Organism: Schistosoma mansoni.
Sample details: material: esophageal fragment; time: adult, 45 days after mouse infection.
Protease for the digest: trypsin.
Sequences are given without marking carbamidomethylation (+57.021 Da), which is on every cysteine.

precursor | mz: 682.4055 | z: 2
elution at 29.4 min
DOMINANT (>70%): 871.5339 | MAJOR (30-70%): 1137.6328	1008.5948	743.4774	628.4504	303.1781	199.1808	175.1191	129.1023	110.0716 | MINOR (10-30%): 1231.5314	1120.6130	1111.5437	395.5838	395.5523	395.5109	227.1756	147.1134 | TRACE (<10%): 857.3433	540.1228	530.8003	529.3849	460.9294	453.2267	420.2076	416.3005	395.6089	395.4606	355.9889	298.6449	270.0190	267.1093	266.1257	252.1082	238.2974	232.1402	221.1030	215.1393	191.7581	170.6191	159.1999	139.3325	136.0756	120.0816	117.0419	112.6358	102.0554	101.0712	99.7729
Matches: {"LIEHQDVIIKR": "almost certain"}
Mods: none; Precursor mass error: -1.4 ppm; Explained intensity: 60%; Cleavages seen: 8 of 10; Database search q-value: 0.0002; Observed mass: 1362.796 Da
Peak annotations:
ion	m/z
y1+	175.1191
y3+	416.3005
y4+	529.3849
y5+	628.4504
y6+	743.4774
y7+	871.5339
y8+	1008.5948
y9+	1137.6328
b2+	227.1756
y9-NH3+	1120.6130
a2+	199.1808
internal HQ	266.1257
internal EH	267.1093
imm. Q	101.0712
imm. E	102.0554
imm. H	110.0716